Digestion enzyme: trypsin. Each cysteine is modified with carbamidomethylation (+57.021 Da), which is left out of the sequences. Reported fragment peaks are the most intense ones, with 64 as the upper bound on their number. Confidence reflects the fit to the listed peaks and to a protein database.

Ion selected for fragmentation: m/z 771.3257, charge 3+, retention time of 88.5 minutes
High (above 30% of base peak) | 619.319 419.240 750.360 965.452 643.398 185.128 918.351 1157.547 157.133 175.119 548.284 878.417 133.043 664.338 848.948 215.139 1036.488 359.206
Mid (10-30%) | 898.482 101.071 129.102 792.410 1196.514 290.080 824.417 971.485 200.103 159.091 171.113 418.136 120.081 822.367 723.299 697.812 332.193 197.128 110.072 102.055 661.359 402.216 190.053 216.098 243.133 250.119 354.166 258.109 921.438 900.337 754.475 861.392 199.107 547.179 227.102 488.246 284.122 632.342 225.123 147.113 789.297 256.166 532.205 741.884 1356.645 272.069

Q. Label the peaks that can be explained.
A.
175.119  y1
419.240  y3
548.284  y4
619.319  y5
750.360  y6
878.417  y7
965.452  y8
1036.488  y9
1196.514  y10
697.812  y12 2+
243.133  b2
532.205  b4
918.351  b7
402.216  y3-NH3
861.392  y7-NH3
225.123  b2-H2O
354.166  b3-H2O
900.337  b7-H2O
102.055  a1
215.139  a2
171.113  int(PT-CO)
199.107  int(PT)
216.098  int(SQ)
227.102  int(EP)
258.109  int(EQ)
272.069  int(EC-H2O)
290.080  int(EC)
418.136  int(CEQ)
547.179  int(ECEQ)
101.071  immonium Q
120.081  immonium F
133.043  immonium C(cam)

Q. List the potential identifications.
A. ELECEQEPTCASQMAEPFR, 99%

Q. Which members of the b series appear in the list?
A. b2, b4 and b7.

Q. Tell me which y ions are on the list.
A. y1, y3, y4, y5, y6, y7, y8, y9, y10 and y12.

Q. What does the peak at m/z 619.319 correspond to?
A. The signal at m/z 619.319 corresponds to y5, namely the last 5 residues (AEPFR), charge 1+.